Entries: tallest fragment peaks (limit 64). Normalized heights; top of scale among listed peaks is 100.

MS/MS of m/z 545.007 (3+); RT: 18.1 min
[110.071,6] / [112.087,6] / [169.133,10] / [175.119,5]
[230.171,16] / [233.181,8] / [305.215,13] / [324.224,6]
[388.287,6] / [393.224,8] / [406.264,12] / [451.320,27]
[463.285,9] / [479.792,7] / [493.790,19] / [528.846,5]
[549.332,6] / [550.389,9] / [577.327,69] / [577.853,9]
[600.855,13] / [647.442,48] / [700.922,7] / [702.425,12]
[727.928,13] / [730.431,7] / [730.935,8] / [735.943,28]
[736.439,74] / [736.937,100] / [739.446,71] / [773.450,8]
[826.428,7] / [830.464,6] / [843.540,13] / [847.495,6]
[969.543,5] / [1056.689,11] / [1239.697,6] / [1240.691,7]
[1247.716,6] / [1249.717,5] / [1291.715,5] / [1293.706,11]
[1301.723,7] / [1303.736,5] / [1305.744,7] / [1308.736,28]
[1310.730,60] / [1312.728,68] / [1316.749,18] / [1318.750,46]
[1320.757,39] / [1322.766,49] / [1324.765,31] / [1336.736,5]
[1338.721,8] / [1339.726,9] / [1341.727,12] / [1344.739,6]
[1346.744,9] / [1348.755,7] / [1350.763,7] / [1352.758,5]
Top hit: [+304.2071]-TGNPVGRPVK[+304.2071] 0.99
PTMs: a TMTpro tag on the N-terminus and a TMTpro tag on K10
Formula: C60[13C]14H127N17[15N]4O19
Calculated monoisotopic mass: 1631.9968 Da
From protein: Protein FAM234B (FAM234B, A2RU67)
Species: Homo sapiens
Residues whose order the peaks leave open: P4-V5
Interpreted peaks: 112.087 imm R-17 | 305.215 whole tag | 324.224 y3^2 | 406.264 b1 | 451.320 y1 | 463.285 b2 | 493.790 b7^2 | 528.846 y7^2 | 549.332 a3 | 550.389 y2 | 577.327 b3 | 647.442 y3 | 773.450 b5 | 830.464 b6 | 843.540 y5-17 | 969.543 b7-17 | 1056.689 y7

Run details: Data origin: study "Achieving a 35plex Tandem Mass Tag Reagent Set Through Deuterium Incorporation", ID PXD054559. The origin of the sample is Homo sapiens. The sample: material: cells. The protease used was trypsin. Spectra were acquired by HCD fragmentation.